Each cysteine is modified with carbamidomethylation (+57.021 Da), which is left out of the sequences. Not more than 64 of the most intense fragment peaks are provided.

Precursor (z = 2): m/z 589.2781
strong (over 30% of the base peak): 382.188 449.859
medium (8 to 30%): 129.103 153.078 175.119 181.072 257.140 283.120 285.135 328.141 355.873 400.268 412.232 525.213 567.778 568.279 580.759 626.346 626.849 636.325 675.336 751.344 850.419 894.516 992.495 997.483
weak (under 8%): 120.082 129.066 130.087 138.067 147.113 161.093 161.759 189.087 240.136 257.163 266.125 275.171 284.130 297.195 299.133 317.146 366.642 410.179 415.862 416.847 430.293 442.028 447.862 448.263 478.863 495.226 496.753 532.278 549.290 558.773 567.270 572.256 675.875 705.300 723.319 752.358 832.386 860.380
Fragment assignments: imm(F) = 120.08; y1-H2O = 129.10; y1-NH3 = 130.09; y1 = 147.11; a1 = 153.08; b1 = 181.07; y2-H2O = 257.16; y2 = 275.17; b2 = 328.14; y3 = 412.23; y4 = 549.29; precursor-NH3^2 = 580.76; y5 = 636.33; y6 = 751.34; y7 = 850.42; y8 = 997.48
Putative peptide: [+43.0058]-HFVDSHHQK
Estimated confidence: 99%
Modified residues: carbamylation on the N-terminus
Monoisotopic mass: 1176.5425 Da
Error: -0.7 ppm
Protein's organism: Homo sapiens
Neutral mass: 1176.542 Da
Order taken from the database: none

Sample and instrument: The sample was sourced from Homo sapiens. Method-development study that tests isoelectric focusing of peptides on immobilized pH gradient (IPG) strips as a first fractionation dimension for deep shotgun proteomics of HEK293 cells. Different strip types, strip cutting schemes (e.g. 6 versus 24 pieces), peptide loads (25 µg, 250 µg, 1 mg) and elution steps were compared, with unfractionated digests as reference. The sample: strain: HEK293; material: cells; dose: 25 µg peptide. Protease for the digest: trypsin. Acquired with HCD fragmentation.